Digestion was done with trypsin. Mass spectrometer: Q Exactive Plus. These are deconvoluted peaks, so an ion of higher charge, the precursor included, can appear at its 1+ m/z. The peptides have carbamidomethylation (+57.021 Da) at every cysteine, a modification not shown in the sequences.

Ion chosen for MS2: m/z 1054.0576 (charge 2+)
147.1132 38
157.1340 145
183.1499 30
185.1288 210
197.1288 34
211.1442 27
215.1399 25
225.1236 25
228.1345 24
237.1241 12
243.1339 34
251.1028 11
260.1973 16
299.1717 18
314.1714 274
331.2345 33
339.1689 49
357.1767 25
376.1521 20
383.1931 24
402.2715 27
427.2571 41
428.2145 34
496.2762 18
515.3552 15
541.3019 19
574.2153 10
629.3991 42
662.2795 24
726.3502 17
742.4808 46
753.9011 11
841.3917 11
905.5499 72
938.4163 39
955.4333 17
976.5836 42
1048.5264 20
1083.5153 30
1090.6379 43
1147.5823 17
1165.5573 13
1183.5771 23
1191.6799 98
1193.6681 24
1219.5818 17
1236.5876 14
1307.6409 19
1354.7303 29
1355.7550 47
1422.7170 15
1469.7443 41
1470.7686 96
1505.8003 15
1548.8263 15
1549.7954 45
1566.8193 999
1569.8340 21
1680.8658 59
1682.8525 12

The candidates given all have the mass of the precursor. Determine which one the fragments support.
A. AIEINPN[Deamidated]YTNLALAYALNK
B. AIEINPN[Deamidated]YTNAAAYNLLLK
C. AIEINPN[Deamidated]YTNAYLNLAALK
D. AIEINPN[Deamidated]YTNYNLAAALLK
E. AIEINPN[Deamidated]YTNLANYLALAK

The answer is C. b and y ions that find a matching peak: 12 for A, 14 for B, 18 for C, 14 for D and 15 for E.

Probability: 0.98
Peak labels: 147.11: y1 | 157.13: a2 | 185.13: b2 | 215.14: IE-CO internal | 225.12: IE-H2O internal | 228.13: IN internal | 243.13: IE internal | 260.20: y2 | 299.17: NLA internal | 314.17: b3 | 331.23: y3 | 339.17: EIN-H2O internal | 357.18: EIN internal | 376.15: PN[Deamidated]Y internal | 402.27: y4 | 427.26: b4 | 515.36: y5 | 541.30: b5 | 629.40: y6 | 662.28: PN[Deamidated]YTNA internal | 742.48: y7 | 905.55: y8 | 976.58: y9 | 1090.64: y10 | 1191.68: y11 | 1354.73: y12 | 1549.80: y14-NH3 | 1566.82: y14 | 1680.87: y15